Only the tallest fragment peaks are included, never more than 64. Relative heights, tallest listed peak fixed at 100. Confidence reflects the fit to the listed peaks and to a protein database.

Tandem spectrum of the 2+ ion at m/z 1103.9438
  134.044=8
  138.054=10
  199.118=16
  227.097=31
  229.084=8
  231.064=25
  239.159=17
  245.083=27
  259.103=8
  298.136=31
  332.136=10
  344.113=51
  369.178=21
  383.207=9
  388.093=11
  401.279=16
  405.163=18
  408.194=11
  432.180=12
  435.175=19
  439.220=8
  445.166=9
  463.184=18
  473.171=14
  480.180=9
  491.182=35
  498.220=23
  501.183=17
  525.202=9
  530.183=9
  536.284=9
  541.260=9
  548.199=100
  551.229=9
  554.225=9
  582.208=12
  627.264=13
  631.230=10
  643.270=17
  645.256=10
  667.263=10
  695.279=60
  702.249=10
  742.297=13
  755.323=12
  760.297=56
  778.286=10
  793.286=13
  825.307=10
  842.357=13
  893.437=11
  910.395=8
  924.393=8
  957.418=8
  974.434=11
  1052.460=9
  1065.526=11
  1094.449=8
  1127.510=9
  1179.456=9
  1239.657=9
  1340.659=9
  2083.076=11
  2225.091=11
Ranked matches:
* (+42.01)-ADDFGFFSSSESGAPEAAEED (prob. 0.90)
Molecular formula: C94H127N21O41
Theoretical neutral mass: 2205.8498 Da
Backbone bonds with an ion: 9 of 20
Source protein: Clathrin light chain B (CLTB, P09497)
Location: 2-22
Organism: Homo sapiens
Precursor neutral mass: 2205.873 Da
Order not fixed by the main ion series: A1-D2, S8-A14, P15-A17, A18-E20
Fragment assignments: 134.044 -> y1 | 463.184 -> y4 | 760.297 -> y7 | 229.084 -> b2 | 344.113 -> b3 | 491.182 -> b4 | 548.199 -> b5 | 695.279 -> b6 | 842.357 -> b7 | 245.083 -> y2-H2O | 445.166 -> y4-H2O | 645.256 -> y6-H2O | 742.297 -> y7-H2O | 957.418 -> y10-H2O | 473.171 -> b4-H2O | 530.183 -> b5-H2O | 231.064 -> int. DD | 369.178 -> int. APEA | 498.220 -> int. PEAAE | 627.264 -> int. PEAAEE

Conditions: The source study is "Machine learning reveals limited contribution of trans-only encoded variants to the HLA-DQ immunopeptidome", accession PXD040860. Sample: Homo sapiens. Conditions of this sample: run type: fraction series; strain: IHW09063; material: HLA-homozygous B lymphoblastoid cells; medium: RPMI with 15% fetal bovine serum and sodium pyruvate; extract: HLA-DQ-bound peptides (SPVL3 antibody affinity eluate); fraction: RP-HPLC fraction 25. A protease was not used on the sample before the peptides were measured. The measurements were made on TripleTOF 5600.